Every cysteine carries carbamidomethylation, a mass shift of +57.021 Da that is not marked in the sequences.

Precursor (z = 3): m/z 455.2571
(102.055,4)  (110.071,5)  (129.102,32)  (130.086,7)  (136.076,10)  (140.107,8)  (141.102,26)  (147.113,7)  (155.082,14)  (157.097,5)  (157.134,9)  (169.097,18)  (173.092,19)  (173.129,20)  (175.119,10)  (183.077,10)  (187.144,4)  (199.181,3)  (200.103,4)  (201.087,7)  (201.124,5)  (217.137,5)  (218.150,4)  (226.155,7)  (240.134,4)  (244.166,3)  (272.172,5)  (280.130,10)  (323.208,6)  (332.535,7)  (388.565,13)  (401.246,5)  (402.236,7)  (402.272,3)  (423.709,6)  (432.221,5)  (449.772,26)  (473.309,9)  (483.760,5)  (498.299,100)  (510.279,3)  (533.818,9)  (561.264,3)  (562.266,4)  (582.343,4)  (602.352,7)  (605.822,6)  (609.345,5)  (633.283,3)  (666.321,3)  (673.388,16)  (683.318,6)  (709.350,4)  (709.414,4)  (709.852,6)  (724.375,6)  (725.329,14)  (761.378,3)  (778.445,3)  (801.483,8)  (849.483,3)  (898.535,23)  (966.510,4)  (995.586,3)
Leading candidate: EAPAPPKAEAK[+56.0262]AK - 0.90
Calculated monoisotopic mass: 1362.7507 Da
Bond coverage: 11 of 12
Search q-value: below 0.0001
From protein: Large ribosomal subunit protein uL23 (RPL23A, P62750)
Protein positions: 8-20
Organism: Homo sapiens
Neutral mass: 1362.749 Da
Order not shown by the fragments: E1-A2
Interpreted peaks: 102.055 = a1 | 129.102 = y1-H2O | 130.086 = y1-NH3 | 141.102 = int(AP-CO) | 147.113 = y1 | 169.097 = int(AP) | 173.092 = a2 | 183.077 = b2-H2O | 201.087 = b2 | 201.124 = y2-NH3 | 218.150 = y2 | 226.155 = int(PK) | 240.134 = int(APA) | 280.130 = b3-H2O | 323.208 = int(PPK) | 388.565 = y11 3+ | 401.246 = y7 2+ | 402.272 = y3 | 449.772 = y8 2+ | 473.309 = y4 | 498.299 = y9 2+ | 533.818 = y10 2+ | 582.343 = y11 2+ | 602.352 = y5 | 609.345 = y12-NH3 2+ | 673.388 = y6 | 801.483 = y7 | 898.535 = y8 | 995.586 = y9

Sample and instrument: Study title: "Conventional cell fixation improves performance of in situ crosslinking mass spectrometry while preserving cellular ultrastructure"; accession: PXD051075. Organisms in this study: Escherichia coli and Homo sapiens. The sample: strain: A549; material: cells; treatment: no fixation; dose: 1 mM labeling reagent; time: 30 min labeling; medium: Ham's F-12K with 10% FBS. Proteins were proteolysed with trypsin. Setup: Orbitrap Eclipse, HCD.